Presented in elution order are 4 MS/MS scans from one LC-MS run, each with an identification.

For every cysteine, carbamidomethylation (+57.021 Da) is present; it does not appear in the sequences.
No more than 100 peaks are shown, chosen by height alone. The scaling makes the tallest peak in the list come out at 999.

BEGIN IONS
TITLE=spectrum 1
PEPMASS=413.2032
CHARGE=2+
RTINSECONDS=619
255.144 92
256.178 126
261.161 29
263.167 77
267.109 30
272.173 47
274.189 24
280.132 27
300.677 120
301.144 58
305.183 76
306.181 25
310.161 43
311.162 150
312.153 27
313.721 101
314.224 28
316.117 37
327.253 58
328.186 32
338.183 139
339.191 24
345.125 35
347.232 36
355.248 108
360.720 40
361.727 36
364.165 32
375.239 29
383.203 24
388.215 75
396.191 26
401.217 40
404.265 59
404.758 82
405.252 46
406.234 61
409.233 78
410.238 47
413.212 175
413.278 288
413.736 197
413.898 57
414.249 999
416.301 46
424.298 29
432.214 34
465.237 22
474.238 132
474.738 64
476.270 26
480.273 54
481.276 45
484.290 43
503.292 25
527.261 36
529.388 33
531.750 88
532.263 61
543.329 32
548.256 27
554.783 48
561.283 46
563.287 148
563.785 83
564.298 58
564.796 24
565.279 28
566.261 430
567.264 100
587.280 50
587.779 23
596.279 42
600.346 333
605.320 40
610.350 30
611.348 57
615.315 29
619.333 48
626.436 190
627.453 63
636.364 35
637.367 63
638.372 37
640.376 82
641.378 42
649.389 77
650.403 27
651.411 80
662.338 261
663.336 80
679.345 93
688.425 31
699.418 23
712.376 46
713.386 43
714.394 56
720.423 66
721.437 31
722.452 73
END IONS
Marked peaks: y3 (347.23), y4 (476.27), y5 (605.32), y6 (662.34), y6 iso1 (663.34)
Likeliest peptide: YGEELSK, 90%
Precursor error: +0.3 ppm | Backbone bonds with an ion: 4 of 6 | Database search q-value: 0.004 | Order taken from the database: L5-K7

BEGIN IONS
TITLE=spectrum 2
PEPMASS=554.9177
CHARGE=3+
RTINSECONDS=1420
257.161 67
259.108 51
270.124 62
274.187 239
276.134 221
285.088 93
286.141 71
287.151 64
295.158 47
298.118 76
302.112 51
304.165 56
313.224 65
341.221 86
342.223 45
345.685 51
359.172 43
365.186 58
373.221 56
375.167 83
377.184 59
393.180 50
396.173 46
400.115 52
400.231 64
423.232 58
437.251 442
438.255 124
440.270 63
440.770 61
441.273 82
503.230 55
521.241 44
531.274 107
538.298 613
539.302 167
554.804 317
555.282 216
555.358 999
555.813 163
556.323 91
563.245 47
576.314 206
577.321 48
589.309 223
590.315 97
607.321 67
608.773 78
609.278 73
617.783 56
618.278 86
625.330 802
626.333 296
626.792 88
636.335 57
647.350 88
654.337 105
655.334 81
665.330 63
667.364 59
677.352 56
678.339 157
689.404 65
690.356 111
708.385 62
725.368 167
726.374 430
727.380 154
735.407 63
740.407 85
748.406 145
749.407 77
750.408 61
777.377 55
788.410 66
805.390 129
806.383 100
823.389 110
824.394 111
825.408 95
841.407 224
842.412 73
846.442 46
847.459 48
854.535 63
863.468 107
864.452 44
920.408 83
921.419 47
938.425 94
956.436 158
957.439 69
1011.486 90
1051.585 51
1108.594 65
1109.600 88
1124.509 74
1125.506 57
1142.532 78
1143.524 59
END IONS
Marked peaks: y2-NH3 (257.16), y2 (274.19), internal FQ (276.13), internal WD (302.11), y5-H2O^2+ (304.17), internal TFQ-H2O (359.17), b4-H2O (375.17), internal TFQ (377.18), b4 (393.18), y3 (437.25), y3 iso1 (438.26), b5-H2O (503.23), b5 (521.24), y4 (538.30), y4 iso1 (539.30), y9-NH3^2+ (563.25), y5-H2O (607.32), y5 (625.33), y5 iso1 (626.33), y10-H2O^2+ (626.79), y6 (726.37), y6 iso1 (727.38), y7-H2O (823.39), y7-NH3 (824.39), y7 (841.41), y7 iso1 (842.41), y8-H2O (938.43), y8 (956.44), y8 iso1 (957.44), y9-H2O (1124.51), y9-H2O iso1 (1125.51), y9 (1142.53)
Likeliest peptide: GSTFQWDDTSTYVR, 99%
Precursor error: -0.5 ppm | Backbone bonds with an ion: 9 of 13 | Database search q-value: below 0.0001 | Order taken from the database: G1-F4, V13-R14
Probable second peptide in the scan: VGEFFMAPGR, charge 2, m/z 555.77; its peaks: b3 (286.14), y4 (400.23), y5 (531.27), y6 (678.34), y7 (825.41)

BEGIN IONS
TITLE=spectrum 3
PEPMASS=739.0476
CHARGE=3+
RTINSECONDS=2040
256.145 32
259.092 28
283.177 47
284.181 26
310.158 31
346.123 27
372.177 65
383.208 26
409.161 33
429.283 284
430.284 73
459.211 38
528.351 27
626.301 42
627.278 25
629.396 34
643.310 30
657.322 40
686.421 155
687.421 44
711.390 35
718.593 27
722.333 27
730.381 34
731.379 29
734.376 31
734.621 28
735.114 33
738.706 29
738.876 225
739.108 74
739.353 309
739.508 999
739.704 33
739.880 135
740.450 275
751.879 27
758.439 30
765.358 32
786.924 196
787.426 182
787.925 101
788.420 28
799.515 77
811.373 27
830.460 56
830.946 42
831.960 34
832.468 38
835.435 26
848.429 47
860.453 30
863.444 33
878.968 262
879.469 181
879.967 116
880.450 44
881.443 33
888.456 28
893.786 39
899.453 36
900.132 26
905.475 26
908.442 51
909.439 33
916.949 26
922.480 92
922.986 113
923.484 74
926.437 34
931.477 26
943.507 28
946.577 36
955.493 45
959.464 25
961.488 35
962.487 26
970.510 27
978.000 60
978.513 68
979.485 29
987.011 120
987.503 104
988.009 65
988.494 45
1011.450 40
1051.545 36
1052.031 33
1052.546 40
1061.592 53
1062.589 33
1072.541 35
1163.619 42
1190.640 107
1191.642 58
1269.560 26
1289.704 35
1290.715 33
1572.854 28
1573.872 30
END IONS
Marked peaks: internal EE (259.09), internal PGK (283.18), internal EES (346.12), b3 (372.18), internal PWV (383.21), y4 (429.28), y4 iso1 (430.28), b4 (459.21), y5 (528.35), internal PWVED (627.28), y6 (629.40), y7 (686.42), y7 iso1 (687.42), b7-H2O (722.33), y14^2+ (786.92), y14^2+ iso1 (787.43), y14^2+ iso2 (787.93), y14^2+ iso3 (788.42), y8 (799.52), y16^2+ (878.97), y16^2+ iso1 (879.47), y16^2+ iso2 (879.97), y17^2+ (922.48), y17^2+ iso1 (922.99), y17^2+ iso2 (923.48), b8 (926.44), y9 (946.58), y18-H2O^2+ (978.00), y18^2+ (987.01), y19^2+ (1051.55), y10 (1061.59), y10 iso1 (1062.59), y11 (1190.64), y11 iso1 (1191.64), b11 (1269.56), y12 (1289.70), y12 iso1 (1290.72), y14 (1572.85)
Likeliest peptide: LEESPSPWVEDFLGTVPGKK, 99%
Precursor error: +0.1 ppm | Backbone bonds with an ion: 14 of 19 | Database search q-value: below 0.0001 | Order taken from the database: P5-S6, P7-W8, P17-K20

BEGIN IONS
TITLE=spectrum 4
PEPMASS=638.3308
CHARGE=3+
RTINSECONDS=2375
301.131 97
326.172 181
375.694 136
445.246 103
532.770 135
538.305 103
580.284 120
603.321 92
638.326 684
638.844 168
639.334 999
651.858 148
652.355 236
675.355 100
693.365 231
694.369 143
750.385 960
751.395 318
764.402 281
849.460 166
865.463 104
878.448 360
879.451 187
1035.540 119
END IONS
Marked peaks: internal NW (301.13), internal PDL (326.17), y6^2+ (375.69), b9^2+ (532.77), y4 (538.31), b5 (580.28), precursor^3+ (638.33), b6-H2O (675.36), b6 (693.37), b6 iso1 (694.37), y6 (750.39), y6 iso1 (751.40), b7 (764.40), y7 (849.46), b8 (878.45), b8 iso1 (879.45), y8 (1035.54)
Likeliest peptide: THNLNLANWVPDLFMK, 90%
Precursor error: +2.1 ppm | Backbone bonds with an ion: 7 of 15 | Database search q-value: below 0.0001 | Order taken from the database: T1-N5, P11-D12, L13-K16

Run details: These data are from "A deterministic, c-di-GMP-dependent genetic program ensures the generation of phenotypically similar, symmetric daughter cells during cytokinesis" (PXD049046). The specimen is from Myxococcus xanthus. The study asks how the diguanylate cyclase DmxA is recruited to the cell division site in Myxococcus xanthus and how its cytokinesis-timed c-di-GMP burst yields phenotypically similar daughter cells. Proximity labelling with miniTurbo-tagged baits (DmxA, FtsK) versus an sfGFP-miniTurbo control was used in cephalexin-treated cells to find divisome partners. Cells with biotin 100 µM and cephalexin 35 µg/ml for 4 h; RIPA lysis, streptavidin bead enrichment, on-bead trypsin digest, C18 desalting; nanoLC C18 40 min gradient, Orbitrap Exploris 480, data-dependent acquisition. Experimental condition: material: cells; treatment: biotin 100 µM and cephalexin 35 µg/ml; time: 4 h; medium: 1% CTT liquid medium; extract: streptavidin enrichment of biotinylated proteins, on-bead tryptic digest. The protein sample was treated with trypsin for digestion. Setup: Orbitrap Exploris 480, HCD.